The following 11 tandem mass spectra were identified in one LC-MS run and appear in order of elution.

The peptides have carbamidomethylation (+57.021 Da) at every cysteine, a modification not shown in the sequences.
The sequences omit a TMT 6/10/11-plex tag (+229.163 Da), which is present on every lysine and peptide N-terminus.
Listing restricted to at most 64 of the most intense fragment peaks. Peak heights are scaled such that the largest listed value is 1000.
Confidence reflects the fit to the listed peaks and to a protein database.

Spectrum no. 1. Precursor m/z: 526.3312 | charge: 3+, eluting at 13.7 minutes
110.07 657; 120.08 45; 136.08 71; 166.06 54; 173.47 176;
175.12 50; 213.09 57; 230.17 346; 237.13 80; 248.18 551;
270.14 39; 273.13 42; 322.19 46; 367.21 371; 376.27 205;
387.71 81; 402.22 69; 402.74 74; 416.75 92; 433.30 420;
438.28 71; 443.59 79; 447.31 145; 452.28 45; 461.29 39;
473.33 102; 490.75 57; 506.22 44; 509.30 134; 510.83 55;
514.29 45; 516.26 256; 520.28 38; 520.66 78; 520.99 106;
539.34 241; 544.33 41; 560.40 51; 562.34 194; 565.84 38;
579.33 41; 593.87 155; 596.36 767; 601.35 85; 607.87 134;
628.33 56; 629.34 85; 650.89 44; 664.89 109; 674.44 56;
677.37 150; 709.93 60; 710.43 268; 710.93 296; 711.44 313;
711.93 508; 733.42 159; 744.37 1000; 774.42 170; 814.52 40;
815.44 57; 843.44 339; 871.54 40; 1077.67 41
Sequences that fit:
  KGCVNLAK: 90%
Modified residues: only the fixed ones
Error: -1.4 ppm
Explained intensity: 12%
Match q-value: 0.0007
Observed mass: 1575.972 Da
Marked peaks: {"230.17": "tag ion", "376.27": "y1+", "402.74": "b3++", "447.31": "y2+", "452.28": "b4++", "509.30": "b5++", "520.66": "p-NH3+++", "520.99": "p-NH3+++ 13C", "560.40": "y3+", "565.84": "b6++", "674.44": "y4+"}

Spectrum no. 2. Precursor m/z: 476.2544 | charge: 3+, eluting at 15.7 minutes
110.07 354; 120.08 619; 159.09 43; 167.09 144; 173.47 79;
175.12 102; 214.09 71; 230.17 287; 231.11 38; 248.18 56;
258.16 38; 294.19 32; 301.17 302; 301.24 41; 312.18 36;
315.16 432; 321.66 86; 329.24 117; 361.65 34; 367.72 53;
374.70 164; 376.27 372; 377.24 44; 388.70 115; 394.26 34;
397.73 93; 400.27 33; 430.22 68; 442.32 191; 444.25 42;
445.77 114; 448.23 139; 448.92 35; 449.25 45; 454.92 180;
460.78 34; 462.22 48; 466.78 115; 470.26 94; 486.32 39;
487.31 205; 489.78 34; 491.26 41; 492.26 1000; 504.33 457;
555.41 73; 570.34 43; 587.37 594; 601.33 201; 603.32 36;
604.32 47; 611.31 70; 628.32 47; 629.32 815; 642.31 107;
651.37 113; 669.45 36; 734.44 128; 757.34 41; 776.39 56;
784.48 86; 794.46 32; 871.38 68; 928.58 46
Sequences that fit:
  FDHFM(ox)QK: 99%
Modified residues: oxidation on M5
Error: -4.7 ppm
Explained intensity: 67%
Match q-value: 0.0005
Observed mass: 1425.741 Da
Marked peaks: {"110.07": "immonium H", "120.08": "immonium F", "230.17": "tag ion", "315.16": "b3++", "376.27": "y1+", "377.24": "b1+", "388.70": "b4++", "454.92": "p-CH4SO+++", "462.22": "b5++", "470.26": "p-H2O+++", "486.32": "y2-H2O+", "487.31": "y2-NH3+", "492.26": "b2+", "504.33": "y2+", "587.37": "y3-CH4SO+", "601.33": "a3+", "611.31": "b3-H2O+", "629.32": "b3+", "651.37": "y3+", "734.44": "y4-CH4SO+", "776.39": "b4+"}

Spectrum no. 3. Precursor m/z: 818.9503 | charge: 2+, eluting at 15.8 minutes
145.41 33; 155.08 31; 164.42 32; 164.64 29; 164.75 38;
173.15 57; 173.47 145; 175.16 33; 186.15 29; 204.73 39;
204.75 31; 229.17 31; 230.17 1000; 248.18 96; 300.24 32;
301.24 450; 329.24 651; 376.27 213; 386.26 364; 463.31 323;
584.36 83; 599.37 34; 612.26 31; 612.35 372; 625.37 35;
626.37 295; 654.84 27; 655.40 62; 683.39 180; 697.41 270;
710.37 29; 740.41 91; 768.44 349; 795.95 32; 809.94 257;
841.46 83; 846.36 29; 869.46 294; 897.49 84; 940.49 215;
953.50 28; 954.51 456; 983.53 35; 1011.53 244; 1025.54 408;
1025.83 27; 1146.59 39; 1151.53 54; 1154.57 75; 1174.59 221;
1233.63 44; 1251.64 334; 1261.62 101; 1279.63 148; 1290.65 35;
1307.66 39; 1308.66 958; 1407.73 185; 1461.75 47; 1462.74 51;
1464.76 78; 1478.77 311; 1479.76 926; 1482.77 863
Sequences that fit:
  VGPEAGEAAYSK: 99%
Modified residues: only the fixed ones
Error: -0.8 ppm
Explained intensity: 70%
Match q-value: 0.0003
Observed mass: 1635.886 Da
Marked peaks: {"155.08": "int. GP", "230.17": "tag ion", "301.24": "a1+", "329.24": "b1+", "376.27": "y1+", "386.26": "b2+", "463.31": "y2+", "584.36": "a4+", "612.35": "b4+", "626.37": "y3+", "654.84": "y11++", "655.40": "a5+", "683.39": "b5+", "697.41": "y4+", "740.41": "b6+", "768.44": "y5+", "809.94": "p-H2O++", "841.46": "a7+", "869.46": "b7+", "897.49": "y6+", "940.49": "b8+", "954.51": "y7+", "983.53": "a9+", "1011.53": "b9+", "1025.54": "y8+", "1146.59": "a10+", "1174.59": "b10+", "1233.63": "y10-H2O+", "1251.64": "y10+", "1261.62": "b11+", "1290.65": "y11-H2O+", "1308.66": "y11+"}

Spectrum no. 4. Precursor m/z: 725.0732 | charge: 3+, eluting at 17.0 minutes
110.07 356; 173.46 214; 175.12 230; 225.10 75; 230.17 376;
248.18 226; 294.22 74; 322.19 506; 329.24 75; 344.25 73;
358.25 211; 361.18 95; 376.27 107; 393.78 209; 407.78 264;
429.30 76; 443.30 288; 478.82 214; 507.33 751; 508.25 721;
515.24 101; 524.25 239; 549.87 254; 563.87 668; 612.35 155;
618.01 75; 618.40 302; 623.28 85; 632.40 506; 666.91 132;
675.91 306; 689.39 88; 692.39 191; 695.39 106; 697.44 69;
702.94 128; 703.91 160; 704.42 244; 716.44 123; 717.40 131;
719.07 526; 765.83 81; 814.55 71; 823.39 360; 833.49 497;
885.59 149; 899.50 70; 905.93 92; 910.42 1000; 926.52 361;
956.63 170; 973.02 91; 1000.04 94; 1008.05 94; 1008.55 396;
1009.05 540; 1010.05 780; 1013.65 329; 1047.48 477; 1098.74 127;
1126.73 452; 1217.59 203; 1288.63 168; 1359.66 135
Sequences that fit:
  KQVAAGLHSVTDGEFR: 99%
Modified residues: only the fixed ones
Error: -3.6 ppm
Explained intensity: 69%
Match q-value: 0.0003
Observed mass: 2172.198 Da
Marked peaks: {"110.07": "immonium H", "175.12": "y1+", "225.10": "int. HS", "230.17": "tag ion", "294.22": "b1++", "322.19": "y2+", "358.25": "b2++", "407.78": "b3++", "443.30": "b4++", "478.82": "b5++", "507.33": "b6++", "508.25": "y4+", "515.24": "y9-H2O++", "524.25": "y9++", "563.87": "b7++", "623.28": "y5+", "632.40": "b8++", "666.91": "b9-H2O++", "675.91": "b9++", "716.44": "b10-H2O++", "719.07": "p-H2O+++", "814.55": "b3+", "823.39": "y7+", "833.49": "b12++", "885.59": "b4+", "910.42": "y8+", "926.52": "b14++", "956.63": "b5+", "1000.04": "b15++", "1013.65": "b6+", "1047.48": "y9+", "1098.74": "a7+", "1126.73": "b7+", "1217.59": "y11+", "1288.63": "y12+", "1359.66": "y13+"}

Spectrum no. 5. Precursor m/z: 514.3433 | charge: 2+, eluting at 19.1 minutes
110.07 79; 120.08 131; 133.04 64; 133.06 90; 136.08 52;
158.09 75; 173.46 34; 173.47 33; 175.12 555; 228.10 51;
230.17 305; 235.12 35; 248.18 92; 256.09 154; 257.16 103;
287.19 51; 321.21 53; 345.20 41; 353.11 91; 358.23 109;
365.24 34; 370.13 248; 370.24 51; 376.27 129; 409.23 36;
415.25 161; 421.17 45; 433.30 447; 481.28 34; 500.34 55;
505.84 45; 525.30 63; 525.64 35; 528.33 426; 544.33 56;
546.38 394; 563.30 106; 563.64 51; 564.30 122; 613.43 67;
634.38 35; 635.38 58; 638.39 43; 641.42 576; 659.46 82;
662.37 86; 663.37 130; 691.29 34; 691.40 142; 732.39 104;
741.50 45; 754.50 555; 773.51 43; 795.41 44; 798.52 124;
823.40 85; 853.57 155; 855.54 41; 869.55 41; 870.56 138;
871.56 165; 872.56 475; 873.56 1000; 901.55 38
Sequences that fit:
  GQIILVR: 99%
Modified residues: only the fixed ones
Error: -3.1 ppm
Explained intensity: 34%
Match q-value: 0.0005
Observed mass: 1026.672 Da
Marked peaks: {"158.09": "y1-NH3+", "175.12": "y1+", "230.17": "tag ion", "257.16": "y2-NH3+", "287.19": "b1+", "370.24": "y3-NH3+", "415.25": "b2+", "500.34": "a3+", "528.33": "b3+", "641.42": "b4+", "741.50": "y6+", "754.50": "b5+", "853.57": "b6+"}

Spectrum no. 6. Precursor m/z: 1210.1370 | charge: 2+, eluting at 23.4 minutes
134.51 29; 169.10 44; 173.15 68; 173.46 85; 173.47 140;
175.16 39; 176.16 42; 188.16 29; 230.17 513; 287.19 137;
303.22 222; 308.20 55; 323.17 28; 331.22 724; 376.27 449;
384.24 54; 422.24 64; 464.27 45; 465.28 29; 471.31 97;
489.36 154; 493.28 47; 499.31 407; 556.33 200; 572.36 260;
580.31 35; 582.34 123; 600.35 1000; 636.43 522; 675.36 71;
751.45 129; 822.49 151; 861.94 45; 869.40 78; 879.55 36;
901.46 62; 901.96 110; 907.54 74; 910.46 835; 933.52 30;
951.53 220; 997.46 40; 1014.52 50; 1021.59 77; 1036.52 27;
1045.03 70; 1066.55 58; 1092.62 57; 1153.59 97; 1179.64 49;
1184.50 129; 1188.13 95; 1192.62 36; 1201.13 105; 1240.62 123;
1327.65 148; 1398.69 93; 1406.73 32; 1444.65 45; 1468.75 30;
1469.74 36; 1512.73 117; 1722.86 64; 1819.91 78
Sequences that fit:
  TPATPPINASSSDEADFIK: 99%
Modified residues: only the fixed ones
Error: -3.7 ppm
Explained intensity: 83%
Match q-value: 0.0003
Observed mass: 2418.259 Da
Marked peaks: {"169.10": "int. PA", "230.17": "tag ion", "303.22": "a1+", "308.20": "int. PPI", "331.22": "b1+", "376.27": "y1+", "422.24": "int. PPIN", "471.31": "a3+", "489.36": "y2+", "493.28": "int. PPINA", "499.31": "b3+", "572.36": "a4+", "580.31": "int. PPINAS", "582.34": "b4-H2O+", "600.35": "b4+", "636.43": "y3+", "751.45": "y4+", "822.49": "y5+", "861.94": "y14++", "879.55": "a7+", "901.46": "y15-H2O++", "901.96": "y15-H2O++ 13C", "907.54": "b7+", "910.46": "y15++", "933.52": "y6-H2O+", "951.53": "y6+", "1021.59": "b8+", "1036.52": "y18-NH3++", "1045.03": "y18++", "1066.55": "y7+", "1092.62": "b9+", "1153.59": "y8+", "1201.13": "p-H2O++", "1240.62": "y9+", "1327.65": "y10+", "1398.69": "y11+", "1468.75": "b13+", "1469.74": "b13+ 13C", "1512.73": "y12+", "1722.86": "y14+", "1819.91": "y15+"}

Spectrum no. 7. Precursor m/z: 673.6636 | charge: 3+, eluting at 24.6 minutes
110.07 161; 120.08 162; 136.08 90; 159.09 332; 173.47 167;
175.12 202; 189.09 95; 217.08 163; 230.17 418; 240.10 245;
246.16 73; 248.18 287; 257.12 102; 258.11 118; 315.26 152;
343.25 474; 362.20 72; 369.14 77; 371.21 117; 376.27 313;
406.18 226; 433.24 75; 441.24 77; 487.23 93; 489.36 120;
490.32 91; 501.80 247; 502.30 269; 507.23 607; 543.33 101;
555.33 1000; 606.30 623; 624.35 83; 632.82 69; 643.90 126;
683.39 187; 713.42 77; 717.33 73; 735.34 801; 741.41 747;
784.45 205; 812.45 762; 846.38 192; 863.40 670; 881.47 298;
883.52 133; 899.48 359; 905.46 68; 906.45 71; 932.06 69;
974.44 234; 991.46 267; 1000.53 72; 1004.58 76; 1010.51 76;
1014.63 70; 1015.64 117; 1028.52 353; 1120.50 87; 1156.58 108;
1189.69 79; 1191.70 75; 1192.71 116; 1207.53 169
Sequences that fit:
  LPDWASEQQEVTCAR: 99%
Modified residues: only the fixed ones
Error: -2.0 ppm
Explained intensity: 74%
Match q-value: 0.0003
Observed mass: 2017.969 Da
Marked peaks: {"159.09": "immonium W", "175.12": "y1+", "189.09": "int. SE-CO", "217.08": "int. SE", "230.17": "tag ion", "240.10": "int. EQ-H2O", "246.16": "y2+", "257.12": "int. QQ", "258.11": "int. EQ", "315.26": "a1+", "343.25": "b1+", "406.18": "y3+", "487.23": "y8-H2O++", "507.23": "y4+", "555.33": "b3+", "606.30": "y5+", "713.42": "a4+", "717.33": "y6-H2O+", "735.34": "y6+", "741.41": "b4+", "784.45": "a5+", "812.45": "b5+", "846.38": "y7-NH3+", "863.40": "y7+", "881.47": "b6-H2O+", "899.48": "b6+", "974.44": "y8-NH3+", "991.46": "y8+", "1000.53": "a7+", "1010.51": "b7-H2O+", "1028.52": "b7+", "1120.50": "y9+", "1156.58": "b8+", "1207.53": "y10+"}

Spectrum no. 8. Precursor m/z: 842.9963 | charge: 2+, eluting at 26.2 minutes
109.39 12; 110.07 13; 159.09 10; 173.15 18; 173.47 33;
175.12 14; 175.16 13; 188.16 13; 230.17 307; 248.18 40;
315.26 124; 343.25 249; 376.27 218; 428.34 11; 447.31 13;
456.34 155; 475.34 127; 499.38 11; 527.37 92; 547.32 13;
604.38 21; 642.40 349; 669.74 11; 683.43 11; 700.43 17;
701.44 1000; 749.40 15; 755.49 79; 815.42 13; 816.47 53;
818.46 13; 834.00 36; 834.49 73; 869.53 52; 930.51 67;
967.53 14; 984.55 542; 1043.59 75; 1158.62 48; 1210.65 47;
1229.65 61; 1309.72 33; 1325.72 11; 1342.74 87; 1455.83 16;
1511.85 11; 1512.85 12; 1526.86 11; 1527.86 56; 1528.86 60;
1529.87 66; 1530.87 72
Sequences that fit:
  ILADINDPEVK: 99%
Modified residues: only the fixed ones
Error: -1.9 ppm
Explained intensity: 87%
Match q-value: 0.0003
Observed mass: 1683.978 Da
Marked peaks: {"230.17": "tag ion", "315.26": "a1+", "343.25": "b1+", "376.27": "y1+", "428.34": "a2+", "456.34": "b2+", "475.34": "y2+", "499.38": "a3+", "527.37": "b3+", "604.38": "y3+", "642.40": "b4+", "683.43": "y4-H2O+", "701.44": "y4+", "755.49": "b5+", "816.47": "y5+", "834.00": "p-H2O++", "834.49": "p-NH3++", "869.53": "b6+", "930.51": "y6+", "967.53": "b7-NH3+", "984.55": "b7+", "1043.59": "y7+", "1158.62": "y8+", "1210.65": "b9+", "1229.65": "y9+", "1309.72": "b10+", "1325.72": "y10-NH3+", "1342.74": "y10+"}

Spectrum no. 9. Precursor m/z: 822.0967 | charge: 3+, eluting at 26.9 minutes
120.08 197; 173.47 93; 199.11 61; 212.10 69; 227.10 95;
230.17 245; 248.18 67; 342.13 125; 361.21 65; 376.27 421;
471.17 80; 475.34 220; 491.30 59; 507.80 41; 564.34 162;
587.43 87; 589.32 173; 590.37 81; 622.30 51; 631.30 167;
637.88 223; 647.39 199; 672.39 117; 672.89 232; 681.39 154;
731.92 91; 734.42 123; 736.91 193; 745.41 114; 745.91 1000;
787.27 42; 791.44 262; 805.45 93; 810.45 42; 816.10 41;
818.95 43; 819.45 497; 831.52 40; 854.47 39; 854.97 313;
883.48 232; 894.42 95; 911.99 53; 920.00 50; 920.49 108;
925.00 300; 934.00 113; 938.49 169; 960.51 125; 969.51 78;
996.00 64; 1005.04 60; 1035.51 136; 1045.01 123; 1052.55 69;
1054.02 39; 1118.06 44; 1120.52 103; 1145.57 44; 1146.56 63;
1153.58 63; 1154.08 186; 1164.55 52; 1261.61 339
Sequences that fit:
  MLDSMSPEIRDENLLDK: 99%
Modified residues: only the fixed ones
Error: -2.9 ppm
Explained intensity: 21%
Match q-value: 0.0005
Observed mass: 2463.268 Da
Marked peaks: {"230.17": "tag ion", "361.21": "b1+", "376.27": "y1+", "491.30": "y2+", "589.32": "b3+", "672.89": "y9++", "816.10": "p-H2O+++", "831.52": "y5+", "894.42": "b6+", "938.49": "y14++", "996.00": "y15++", "1045.01": "b16++", "1052.55": "y16++", "1120.52": "b8+"}

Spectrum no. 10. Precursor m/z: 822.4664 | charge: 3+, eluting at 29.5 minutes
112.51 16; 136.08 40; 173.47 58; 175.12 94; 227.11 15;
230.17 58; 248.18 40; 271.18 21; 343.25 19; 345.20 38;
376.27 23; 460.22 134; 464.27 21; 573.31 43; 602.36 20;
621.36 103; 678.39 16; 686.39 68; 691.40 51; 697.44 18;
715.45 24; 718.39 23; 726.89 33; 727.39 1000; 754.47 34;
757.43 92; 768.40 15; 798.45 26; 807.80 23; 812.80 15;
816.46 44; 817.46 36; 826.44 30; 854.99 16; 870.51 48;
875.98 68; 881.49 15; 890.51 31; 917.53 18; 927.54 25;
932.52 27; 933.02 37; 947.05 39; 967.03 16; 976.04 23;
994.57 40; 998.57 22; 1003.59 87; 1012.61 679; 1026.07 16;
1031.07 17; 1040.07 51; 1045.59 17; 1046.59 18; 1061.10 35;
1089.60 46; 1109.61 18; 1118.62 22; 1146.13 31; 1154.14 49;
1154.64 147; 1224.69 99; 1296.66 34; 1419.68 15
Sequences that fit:
  DDILALGASRPDPTVISQVIR: 99%
Modified residues: only the fixed ones
Error: -3.2 ppm
Explained intensity: 78%
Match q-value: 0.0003
Observed mass: 2464.377 Da
Marked peaks: {"175.12": "y1+", "230.17": "tag ion", "271.18": "y2-NH3+", "345.20": "b1+", "460.22": "b2+", "573.31": "b3+", "602.36": "y5+", "621.36": "b10++", "686.39": "b4+", "715.45": "y6+", "718.39": "b12-H2O++", "727.39": "b12++", "757.43": "b5+", "798.45": "y15++", "816.46": "p-H2O+++", "826.44": "b14++", "854.99": "y16++", "870.51": "b6+", "875.98": "b15++", "890.51": "y17++", "927.54": "b7+", "932.52": "b16++", "933.02": "b16++ 13C", "947.05": "y18++", "967.03": "b17-H2O++", "976.04": "b17++", "998.57": "b8+", "1003.59": "y19++", "1012.61": "y9+", "1031.07": "b18-H2O++", "1040.07": "b18++", "1061.10": "y20++", "1089.60": "b19++", "1146.13": "b20++", "1224.69": "y11+"}

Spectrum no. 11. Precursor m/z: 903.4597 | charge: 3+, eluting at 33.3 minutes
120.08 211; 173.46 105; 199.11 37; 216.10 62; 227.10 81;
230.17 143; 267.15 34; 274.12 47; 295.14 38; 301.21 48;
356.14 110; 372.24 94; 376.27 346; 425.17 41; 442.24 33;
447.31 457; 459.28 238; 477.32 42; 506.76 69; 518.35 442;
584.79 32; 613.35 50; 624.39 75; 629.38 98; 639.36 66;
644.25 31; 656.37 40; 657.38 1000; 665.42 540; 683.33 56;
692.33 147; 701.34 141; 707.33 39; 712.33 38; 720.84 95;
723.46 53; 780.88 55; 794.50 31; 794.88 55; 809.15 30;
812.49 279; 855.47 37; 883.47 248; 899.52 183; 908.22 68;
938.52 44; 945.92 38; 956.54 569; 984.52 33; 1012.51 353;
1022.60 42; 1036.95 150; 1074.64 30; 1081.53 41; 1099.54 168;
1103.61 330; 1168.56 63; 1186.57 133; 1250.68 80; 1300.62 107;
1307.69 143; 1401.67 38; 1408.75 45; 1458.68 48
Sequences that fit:
  AASPTPEESSNTGFFGSFFAAK: 99%
Modified residues: only the fixed ones
Error: +1.4 ppm
Explained intensity: 81%
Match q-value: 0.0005
Observed mass: 2707.357 Da
Marked peaks: {"120.08": "immonium F", "199.11": "int. PT", "216.10": "int. NT", "227.10": "int. PE", "230.17": "tag ion", "267.15": "int. FF-CO", "295.14": "int. FF", "301.21": "b1+", "356.14": "int. PEE", "372.24": "b2+", "376.27": "y1+", "447.31": "y2+", "459.28": "b3+", "518.35": "y3+", "629.38": "a5+", "639.36": "b5-H2O+", "644.25": "int. PEESSN", "657.38": "b5+", "665.42": "y4+", "812.49": "y5+", "855.47": "a7+", "883.47": "b7+", "899.52": "y6+", "938.52": "y7-H2O+", "956.54": "y7+", "984.52": "a8+", "1012.51": "b8+", "1081.53": "b9-H2O+", "1099.54": "b9+", "1103.61": "y8+", "1168.56": "b10-H2O+", "1186.57": "b10+", "1250.68": "y9+", "1300.62": "b11+", "1307.69": "y10+", "1401.67": "b12+", "1408.75": "y11+", "1458.68": "b13+"}

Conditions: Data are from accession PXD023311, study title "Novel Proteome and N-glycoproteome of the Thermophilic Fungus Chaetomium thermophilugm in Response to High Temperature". The sample derives from Thermochaetoides thermophila. Recorded for this sample: strain: CGMCC 3.17990; material: mycelium; medium: CCM medium; time: 3 days growth; temperature: 30, 50 and 55 °C mixed in one TMT set; fraction: 11. The proteins had been digested by trypsin. For these measurements the instrument was Q Exactive Plus and fragmentation was done by HCD.